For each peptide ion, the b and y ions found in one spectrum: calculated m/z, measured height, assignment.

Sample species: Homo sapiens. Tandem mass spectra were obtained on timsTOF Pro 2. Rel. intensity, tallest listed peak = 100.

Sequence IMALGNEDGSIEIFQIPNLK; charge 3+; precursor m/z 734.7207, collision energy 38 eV
<pre>
1) 316.169  83 = b3
2) 374.240  60 = y3
3) 471.293  100 = y4
4) 584.377  28 = y5
5) 712.435  68 = y6
6) 729.360  35 = b7
7) 844.387  35 = b8
8) 859.504  79 = y7
9) 972.588  52 = y8
10) 988.440  28 = b10
11) 1101.630  46 = y9
</pre>

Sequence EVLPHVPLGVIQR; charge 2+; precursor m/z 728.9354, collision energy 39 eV
<pre>
1) 303.178  33 = y2
2) 342.202  27 = b3
3) 439.255  28 = b4
4) 572.352  19 = y5
5) 576.314  24 = b5
6) 675.382  32 = b6
7) 685.436  20 = y6
8) 772.435  11 = b7
9) 782.488  100 = y7
10) 881.557  33 = y8
11) 885.519  4 = b8
12) 1018.616  14 = y9
13) 1041.609  10 = b10
14) 1115.668  17 = y10
15) 1154.693  10 = b11
</pre>

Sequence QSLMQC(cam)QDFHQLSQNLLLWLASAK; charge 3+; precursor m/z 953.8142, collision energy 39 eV
<pre>
1) 329.182  53 = b3
2) 376.219  49 = y4
3) 489.303  61 = y5
4) 588.281  22 = b5
5) 675.382  64 = y6
6) 788.466  16 = y7
7) 802.353  74 = b13(2+)
8) 866.383  39 = b14(2+)
9) 901.551  43 = y8
10) 923.404  71 = b15(2+)
11) 935.023  100 = y16(2+)
12) 1014.635  51 = y9
13) 1036.488  65 = b17(2+)
14) 1056.565  58 = y18(2+)
15) 1128.678  24 = y10
16) 1136.581  54 = y19(2+)
17) 1138.466  31 = b9
18) 1242.612  43 = b20(2+)
19) 1256.736  25 = y11
20) 1322.672  79 = y22(2+)
21) 1343.768  37 = y12
</pre>

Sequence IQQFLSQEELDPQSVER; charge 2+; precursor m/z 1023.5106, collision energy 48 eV
<pre>
1) 242.150  73 = b2
2) 304.162  57 = y2
3) 370.208  51 = b3
4) 517.277  23 = b4
5) 630.361  41 = b5
6) 715.373  100 = y6
7) 717.393  61 = b6
8) 830.400  29 = y7
9) 845.452  52 = b7
10) 943.484  27 = y8
11) 974.494  35 = b8
12) 1072.527  43 = y9
13) 1201.570  49 = y10
14) 1329.628  55 = y11
15) 1331.648  66 = b11
16) 1416.660  40 = y12
17) 1529.744  35 = y13
</pre>

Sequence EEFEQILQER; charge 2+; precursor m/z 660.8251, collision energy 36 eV
<pre>
1) 259.092  97 = b2
2) 406.161  36 = b3
3) 432.220  16 = y3
4) 545.304  100 = y4
5) 658.388  37 = y5
6) 786.447  73 = y6
7) 915.489  66 = y7
8) 1062.558  68 = y8
</pre>

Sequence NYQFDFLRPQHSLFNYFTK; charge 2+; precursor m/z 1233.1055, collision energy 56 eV
<pre>
1) 558.292  100 = y4
2) 672.335  35 = y5
3) 815.336  22 = b6
4) 819.404  35 = y6
5) 928.420  49 = b7
6) 1084.521  31 = b8
</pre>

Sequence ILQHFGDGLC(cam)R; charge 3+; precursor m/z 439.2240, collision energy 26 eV
<pre>
1) 335.150  44 = y2
2) 481.219  55 = y8(2+)
3) 505.255  37 = y4
4) 545.248  59 = y9(2+)
5) 601.790  84 = y10(2+)
6) 620.282  89 = y5
7) 677.304  100 = y6
8) 824.372  79 = y7
9) 868.431  36 = b8
10) 961.431  54 = y8
</pre>

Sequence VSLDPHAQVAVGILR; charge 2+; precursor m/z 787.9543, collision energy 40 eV
<pre>
1) 415.219  47 = b4
2) 458.309  86 = y4
3) 512.271  40 = b5
4) 557.377  58 = y5
5) 628.414  68 = y6
6) 649.330  89 = b6
7) 720.367  74 = b7
8) 727.482  46 = y7
9) 848.426  45 = b8
10) 855.541  100 = y8
11) 926.578  57 = y9
12) 947.495  49 = b9
13) 1018.532  62 = b10
14) 1160.690  69 = y11
15) 1174.621  78 = b12
16) 1388.801  52 = y13
</pre>

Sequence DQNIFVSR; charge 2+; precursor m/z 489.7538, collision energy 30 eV
<pre>
1) 244.093  35 = b2
2) 262.151  15 = y2
3) 358.136  20 = b3
4) 361.219  24 = y3
5) 471.220  25 = b4
6) 508.288  100 = y4
7) 621.372  60 = y5
8) 717.357  16 = b6
9) 735.415  94 = y6
</pre>

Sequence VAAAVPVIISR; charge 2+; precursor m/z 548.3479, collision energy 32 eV
<pre>
1) 313.187  26 = b4
2) 488.319  31 = y4
3) 587.388  30 = y5
4) 684.440  100 = y6
5) 783.509  33 = y7
6) 854.546  25 = y8
7) 925.583  41 = y9
8) 996.620  8 = y10
</pre>

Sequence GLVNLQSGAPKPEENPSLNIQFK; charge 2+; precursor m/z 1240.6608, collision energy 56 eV
<pre>
1) 422.240  100 = y3
2) 497.308  70 = b5
3) 649.367  53 = y5
4) 712.399  28 = b7
5) 946.536  36 = y8
6) 1060.579  40 = y9
7) 1534.786  10 = b15
8) 1543.812  25 = y13
</pre>

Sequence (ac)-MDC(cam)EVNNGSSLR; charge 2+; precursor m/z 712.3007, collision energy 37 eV
<pre>
1) 289.085  28 = b2
2) 449.116  52 = b3
3) 462.267  58 = y4
4) 519.289  43 = y5
5) 633.331  54 = y6
6) 747.374  60 = y7
7) 846.443  100 = y8
8) 905.313  36 = b7
9) 975.485  61 = y9
10) 1135.516  69 = y10
</pre>

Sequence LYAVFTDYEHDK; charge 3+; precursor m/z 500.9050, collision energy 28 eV
<pre>
1) 277.155  27 = b2
2) 348.192  45 = b3
3) 399.199  88 = y3
4) 454.193  16 = y7(2+)
5) 527.727  81 = y8(2+)
6) 528.241  58 = y4
7) 577.262  51 = y9(2+)
8) 691.305  67 = y5
9) 694.312  100 = y11(2+)
10) 806.332  71 = y6
11) 907.379  52 = y7
12) 1054.448  50 = y8
13) 1153.516  28 = y9
</pre>